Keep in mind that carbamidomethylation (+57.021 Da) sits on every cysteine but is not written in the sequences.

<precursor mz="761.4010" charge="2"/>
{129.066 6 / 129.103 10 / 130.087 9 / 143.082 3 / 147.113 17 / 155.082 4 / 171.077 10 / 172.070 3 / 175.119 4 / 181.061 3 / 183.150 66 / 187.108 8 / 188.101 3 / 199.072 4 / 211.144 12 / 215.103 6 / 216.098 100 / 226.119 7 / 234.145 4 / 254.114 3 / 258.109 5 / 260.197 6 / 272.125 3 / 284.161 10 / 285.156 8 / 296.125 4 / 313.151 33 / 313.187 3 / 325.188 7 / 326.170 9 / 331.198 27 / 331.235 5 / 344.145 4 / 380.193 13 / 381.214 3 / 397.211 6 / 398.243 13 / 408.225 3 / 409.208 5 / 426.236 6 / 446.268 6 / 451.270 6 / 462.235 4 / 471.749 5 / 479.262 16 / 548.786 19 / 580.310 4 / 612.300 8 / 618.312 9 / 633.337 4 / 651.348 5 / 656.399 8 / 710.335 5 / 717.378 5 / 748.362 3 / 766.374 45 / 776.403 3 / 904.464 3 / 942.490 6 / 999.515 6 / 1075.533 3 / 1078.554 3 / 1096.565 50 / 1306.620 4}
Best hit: TNPIPGPQVTADPSK (confidence 0.99)
Mods: none
Calculated mass: 1520.7835 Da
Error: +2.6 ppm
Share of listed intensity explained: 71%
Specificity: one end was not made by the enzyme
What each peak is:
{129.066 6 = n/a / 129.103 10 = y1-H2O / 130.087 9 = y1-NH3 / 143.082 3 = n/a / 147.113 17 = y1 / 155.082 4 = int. PG / 171.077 10 = n/a / 172.070 3 = n/a / 175.119 4 = n/a / 181.061 3 = n/a / 183.150 66 = int. PI-CO / 187.108 8 = n/a / 188.101 3 = a2 / 199.072 4 = b2-NH3 / 211.144 12 = int. PI / 215.103 6 = n/a / 216.098 100 = b2 / 226.119 7 = int. PQ / 234.145 4 = y2 / 254.114 3 = n/a / 258.109 5 = n/a / 260.197 6 = n/a / 272.125 3 = n/a / 284.161 10 = n/a / 285.156 8 = a3 / 296.125 4 = b3-NH3 / 313.151 33 = b3 / 313.187 3 = y3-H2O / 325.188 7 = int. NPI / 326.170 9 = n/a / 331.198 27 = y3 / 331.235 5 = n/a / 344.145 4 = n/a / 380.193 13 = int. PGPQ / 381.214 3 = n/a / 397.211 6 = n/a / 398.243 13 = a4 / 408.225 3 = b4-H2O / 409.208 5 = b4-NH3 / 426.236 6 = b4 / 446.268 6 = n/a / 451.270 6 = n/a / 462.235 4 = n/a / 471.749 5 = y9++ / 479.262 16 = int. PGPQV / 548.786 19 = y11++ / 580.310 4 = b6 / 612.300 8 = int. PQVTAD / 618.312 9 = y6 / 633.337 4 = n/a / 651.348 5 = n/a / 656.399 8 = n/a / 710.335 5 = n/a / 717.378 5 = y7 / 748.362 3 = n/a / 766.374 45 = n/a / 776.403 3 = n/a / 904.464 3 = n/a / 942.490 6 = y9 / 999.515 6 = y10 / 1075.533 3 = n/a / 1078.554 3 = y11-H2O / 1096.565 50 = y11 / 1306.620 4 = n/a}

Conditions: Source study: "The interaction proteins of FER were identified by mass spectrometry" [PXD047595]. Sample source (organism): Arabidopsis thaliana. Digestion was done with trypsin. How were the spectra acquired? On Q Exactive Plus, using HCD.